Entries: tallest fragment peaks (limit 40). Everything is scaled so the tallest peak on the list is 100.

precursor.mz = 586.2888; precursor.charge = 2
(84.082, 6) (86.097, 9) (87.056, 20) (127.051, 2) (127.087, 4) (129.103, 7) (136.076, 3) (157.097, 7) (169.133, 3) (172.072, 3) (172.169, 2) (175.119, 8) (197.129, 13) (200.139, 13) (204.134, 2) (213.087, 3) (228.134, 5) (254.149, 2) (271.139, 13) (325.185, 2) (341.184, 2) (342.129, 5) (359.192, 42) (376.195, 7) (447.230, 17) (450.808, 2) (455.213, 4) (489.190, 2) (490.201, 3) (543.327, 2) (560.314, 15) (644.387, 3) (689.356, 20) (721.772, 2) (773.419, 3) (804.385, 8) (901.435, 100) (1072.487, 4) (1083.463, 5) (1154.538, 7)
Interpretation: VGNPDELASNR [99%]
Mods: none | Formula: C47H78N16O19 | Precursor mass error: +0.1 ppm | Intensity explained: 66% | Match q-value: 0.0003 | Order not shown by the fragments: S9-N10
Labelled peaks:
(84.082, 6)[?] (86.097, 9)[imm. L/I] (87.056, 20)[imm. N] (127.051, 2)[?] (127.087, 4)[?] (129.103, 7)[a2] (136.076, 3)[?] (157.097, 7)[b2] (169.133, 3)[?] (172.072, 3)[internal-GN] (172.169, 2)[?] (175.119, 8)[y1] (197.129, 13)[?] (200.139, 13)[?] (204.134, 2)[?] (213.087, 3)[internal-PD] (228.134, 5)[?] (254.149, 2)[?] (271.139, 13)[b3] (325.185, 2)[?] (341.184, 2)[?] (342.129, 5)[internal-PDE] (359.192, 42)[?] (376.195, 7)[y3] (447.230, 17)[y4] (450.808, 2)[?] (455.213, 4)[internal-PDEL] (489.190, 2)[?] (490.201, 3)[?] (543.327, 2)[?] (560.314, 15)[y5] (644.387, 3)[?] (689.356, 20)[y6] (721.772, 2)[?] (773.419, 3)[?] (804.385, 8)[y7] (901.435, 100)[y8] (1072.487, 4)[y10] (1083.463, 5)[?] (1154.538, 7)[?]

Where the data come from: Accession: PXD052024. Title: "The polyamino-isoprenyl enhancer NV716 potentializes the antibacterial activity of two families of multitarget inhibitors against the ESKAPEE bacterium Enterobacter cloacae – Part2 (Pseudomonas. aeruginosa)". This sample is of Pseudomonas aeruginosa BWHPSA046 origin. Conditions of this sample: strain: PAO1; material: total cell lysate; extract: streptavidin enrichment of desthiobiotin-clicked proteins. Protease for the digest: trypsin. Instrument = Q Exactive Plus. Processing: isotope clusters collapsed and converted to charge 1; other peaks left as measured.